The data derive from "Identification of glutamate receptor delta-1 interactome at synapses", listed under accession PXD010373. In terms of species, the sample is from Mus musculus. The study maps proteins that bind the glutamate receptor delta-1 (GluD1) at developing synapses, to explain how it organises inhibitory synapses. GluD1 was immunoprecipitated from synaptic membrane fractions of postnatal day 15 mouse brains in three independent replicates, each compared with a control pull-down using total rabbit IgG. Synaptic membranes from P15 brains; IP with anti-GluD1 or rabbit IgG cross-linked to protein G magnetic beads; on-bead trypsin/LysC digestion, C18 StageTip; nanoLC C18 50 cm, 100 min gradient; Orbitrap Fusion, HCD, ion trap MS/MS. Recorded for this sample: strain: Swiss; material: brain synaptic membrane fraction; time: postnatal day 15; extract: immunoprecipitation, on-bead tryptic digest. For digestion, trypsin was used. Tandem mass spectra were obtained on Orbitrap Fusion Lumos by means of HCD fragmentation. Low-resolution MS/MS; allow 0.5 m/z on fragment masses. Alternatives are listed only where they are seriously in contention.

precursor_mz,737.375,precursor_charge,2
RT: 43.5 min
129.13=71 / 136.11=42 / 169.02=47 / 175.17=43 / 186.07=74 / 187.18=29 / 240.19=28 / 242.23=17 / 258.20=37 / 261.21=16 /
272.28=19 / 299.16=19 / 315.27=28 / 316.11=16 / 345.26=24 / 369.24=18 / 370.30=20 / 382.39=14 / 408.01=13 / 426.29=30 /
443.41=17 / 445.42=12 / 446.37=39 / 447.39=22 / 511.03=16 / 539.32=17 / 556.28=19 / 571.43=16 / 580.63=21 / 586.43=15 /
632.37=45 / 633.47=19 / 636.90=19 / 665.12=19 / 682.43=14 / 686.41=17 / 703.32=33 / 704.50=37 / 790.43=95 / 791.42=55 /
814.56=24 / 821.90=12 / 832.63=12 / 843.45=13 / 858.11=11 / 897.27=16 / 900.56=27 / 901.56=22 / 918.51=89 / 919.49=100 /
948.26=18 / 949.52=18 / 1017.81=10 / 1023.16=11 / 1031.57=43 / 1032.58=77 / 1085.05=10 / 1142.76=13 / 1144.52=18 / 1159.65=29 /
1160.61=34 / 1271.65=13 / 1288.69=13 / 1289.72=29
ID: GQEQLQSAWTGLR
Assignment confidence: 99%
Other candidates: none found
Molecular formula: C63H100N20O21
Monoisotopic mass: 1472.7372 Da
Explained intensity: 42%
Bonds covered: 10 of 12
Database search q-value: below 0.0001
From protein: Spectrin beta chain (Sptbn4, Q8VIE5)
Identified fragments:
  169.02 b2-NH3
  175.17 y1
  186.07 b2
  315.27 b3
  345.26 y3
  446.37 y4
  539.32 b5-NH3
  556.28 b5
  580.63 y10^2+
  632.37 y5
  633.47 y5 isotope
  686.41 y6-NH3
  703.32 y6
  790.43 y7
  791.42 y7 isotope
  918.51 y8
  1031.57 y9
  1159.65 y10
  1271.65 y11-NH3 or a12
  1288.69 y11